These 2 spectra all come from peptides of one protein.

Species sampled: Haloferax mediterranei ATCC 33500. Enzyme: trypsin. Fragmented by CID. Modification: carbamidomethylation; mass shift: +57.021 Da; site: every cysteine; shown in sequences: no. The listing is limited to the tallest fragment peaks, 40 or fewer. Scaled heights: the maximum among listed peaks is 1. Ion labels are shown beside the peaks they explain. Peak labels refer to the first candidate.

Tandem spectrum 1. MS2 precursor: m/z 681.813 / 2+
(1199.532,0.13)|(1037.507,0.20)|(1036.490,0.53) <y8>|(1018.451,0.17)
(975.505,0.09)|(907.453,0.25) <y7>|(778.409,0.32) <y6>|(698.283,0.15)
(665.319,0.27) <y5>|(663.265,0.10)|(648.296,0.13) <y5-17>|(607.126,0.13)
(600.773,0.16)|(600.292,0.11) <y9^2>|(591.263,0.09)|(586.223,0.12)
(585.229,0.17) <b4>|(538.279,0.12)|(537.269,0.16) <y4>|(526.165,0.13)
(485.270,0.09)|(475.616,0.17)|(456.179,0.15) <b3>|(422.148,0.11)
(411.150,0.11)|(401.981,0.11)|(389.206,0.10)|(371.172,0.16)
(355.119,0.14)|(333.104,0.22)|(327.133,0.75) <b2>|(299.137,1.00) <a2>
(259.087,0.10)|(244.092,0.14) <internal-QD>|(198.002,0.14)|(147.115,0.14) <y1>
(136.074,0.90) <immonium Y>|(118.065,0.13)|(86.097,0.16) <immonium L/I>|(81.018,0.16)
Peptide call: YYEEIQDQFK
Estimated probability: 99%

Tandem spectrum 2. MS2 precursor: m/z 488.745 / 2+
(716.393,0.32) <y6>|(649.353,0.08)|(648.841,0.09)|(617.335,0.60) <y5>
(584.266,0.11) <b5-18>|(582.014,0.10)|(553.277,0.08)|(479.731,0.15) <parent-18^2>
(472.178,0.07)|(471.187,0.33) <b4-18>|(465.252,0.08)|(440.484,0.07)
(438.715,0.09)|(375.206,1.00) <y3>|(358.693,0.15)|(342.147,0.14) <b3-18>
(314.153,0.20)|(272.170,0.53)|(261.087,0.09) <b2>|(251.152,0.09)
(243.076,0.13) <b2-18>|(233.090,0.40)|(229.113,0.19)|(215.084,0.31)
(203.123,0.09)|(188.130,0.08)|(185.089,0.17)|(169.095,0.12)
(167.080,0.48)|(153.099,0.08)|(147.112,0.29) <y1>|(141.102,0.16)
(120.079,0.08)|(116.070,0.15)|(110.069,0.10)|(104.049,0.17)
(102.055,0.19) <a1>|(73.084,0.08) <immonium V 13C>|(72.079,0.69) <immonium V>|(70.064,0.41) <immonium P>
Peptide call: EMVELPMK
Estimated probability: 90%

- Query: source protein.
  AAA family ATPase (aaa, I3R764).

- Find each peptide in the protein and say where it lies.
  EMVELPMK (203-210), YYEEIQDQFK (714-723).

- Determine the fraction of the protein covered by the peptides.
  In residues: 18 of 742, or 2%.